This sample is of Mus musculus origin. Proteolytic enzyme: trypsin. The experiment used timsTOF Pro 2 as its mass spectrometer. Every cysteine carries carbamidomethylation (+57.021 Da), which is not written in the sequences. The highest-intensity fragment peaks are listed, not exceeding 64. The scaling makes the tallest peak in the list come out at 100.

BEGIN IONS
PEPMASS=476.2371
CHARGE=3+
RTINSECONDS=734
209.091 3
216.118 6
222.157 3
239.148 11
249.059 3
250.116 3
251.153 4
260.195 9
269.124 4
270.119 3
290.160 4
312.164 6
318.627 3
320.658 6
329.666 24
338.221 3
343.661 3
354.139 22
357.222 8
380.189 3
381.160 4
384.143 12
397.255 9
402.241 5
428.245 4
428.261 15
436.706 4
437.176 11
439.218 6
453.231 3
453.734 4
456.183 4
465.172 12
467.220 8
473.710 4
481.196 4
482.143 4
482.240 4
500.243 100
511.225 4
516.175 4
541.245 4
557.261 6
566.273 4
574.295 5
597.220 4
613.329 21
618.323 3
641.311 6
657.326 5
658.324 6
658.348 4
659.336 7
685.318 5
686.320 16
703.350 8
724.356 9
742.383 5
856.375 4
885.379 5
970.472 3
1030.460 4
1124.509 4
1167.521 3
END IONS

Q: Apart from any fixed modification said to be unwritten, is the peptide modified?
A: None to report.

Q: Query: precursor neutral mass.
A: The value is 1425.689 Da, the product of (m/z − 1.00728) and 3.

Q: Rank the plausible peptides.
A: VREDWQSEHIK
Assignment confidence: secure, 99%

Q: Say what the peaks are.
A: 260.195 -> y2, 397.255 -> y3, 613.329 -> y5, 500.243 -> b4, 686.320 -> b5, 343.661 -> b5^2, 1030.460 -> b8, 1167.521 -> b9, 724.356 -> y6-17, 239.148 -> b2-17, 482.240 -> b4-18, 357.222 -> a3, 658.324 -> a5, 354.139 -> int. SEH, 380.189 -> int. EHI, 467.220 -> int. SEHI

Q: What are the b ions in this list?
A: b4, b5, b8 and b9.